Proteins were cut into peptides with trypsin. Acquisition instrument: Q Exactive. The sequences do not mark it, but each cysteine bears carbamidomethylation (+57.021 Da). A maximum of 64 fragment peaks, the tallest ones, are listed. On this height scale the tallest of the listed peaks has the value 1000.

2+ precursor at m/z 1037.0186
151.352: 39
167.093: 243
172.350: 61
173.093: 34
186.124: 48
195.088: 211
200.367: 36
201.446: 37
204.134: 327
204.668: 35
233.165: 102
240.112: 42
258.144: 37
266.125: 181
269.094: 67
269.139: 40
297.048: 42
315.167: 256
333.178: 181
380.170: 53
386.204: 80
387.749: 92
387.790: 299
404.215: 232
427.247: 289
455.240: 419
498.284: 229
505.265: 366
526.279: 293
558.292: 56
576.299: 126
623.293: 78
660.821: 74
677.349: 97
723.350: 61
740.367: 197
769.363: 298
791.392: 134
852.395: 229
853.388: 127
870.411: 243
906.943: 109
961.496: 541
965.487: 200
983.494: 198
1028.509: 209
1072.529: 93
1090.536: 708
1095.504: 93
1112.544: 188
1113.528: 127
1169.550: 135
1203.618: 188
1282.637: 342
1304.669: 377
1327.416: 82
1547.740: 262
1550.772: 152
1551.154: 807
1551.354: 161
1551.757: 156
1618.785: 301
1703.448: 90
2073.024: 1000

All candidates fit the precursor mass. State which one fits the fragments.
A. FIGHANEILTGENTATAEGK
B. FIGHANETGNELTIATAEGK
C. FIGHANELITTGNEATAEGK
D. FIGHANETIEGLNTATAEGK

Final answer: D, FIGHANETIEGLNTATAEGK. Totals of matched b and y ions: 15 for A, 14 for B, 12 for C and 22 for D.

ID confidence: 0.99
Identified fragments: internal GH-CO 167.09, internal TA 173.09, y2-H2O 186.12, internal GH 195.09, y2 204.13, a2 233.17, internal GHA 266.13, y3-H2O 315.17, y3 333.18, internal GHAN 380.17, y4-H2O 386.20, y4 404.22, a4 427.25, b4 455.24, a5 498.28, y5 505.27, b5 526.28, y6-H2O 558.29, y6 576.30, b6-NH3 623.29, y7 677.35, b14-H2O^2+ 740.37, b7 769.36, y8 791.39, b8-H2O 852.40, b8-NH3 853.39, b8 870.41, y18^2+ 906.94, y10 961.50, b9-H2O 965.49, b9 983.49, p-NH3^2+ 1028.51, y11-H2O 1072.53, y11 1090.54, b10-NH3 1095.50, b10 1112.54, b11 1169.55, y12 1203.62, b12 1282.64, y13 1304.67, y15 1547.74, b15-H2O 1550.77, b15-NH3 1551.76, y16 1618.79, p 2073.02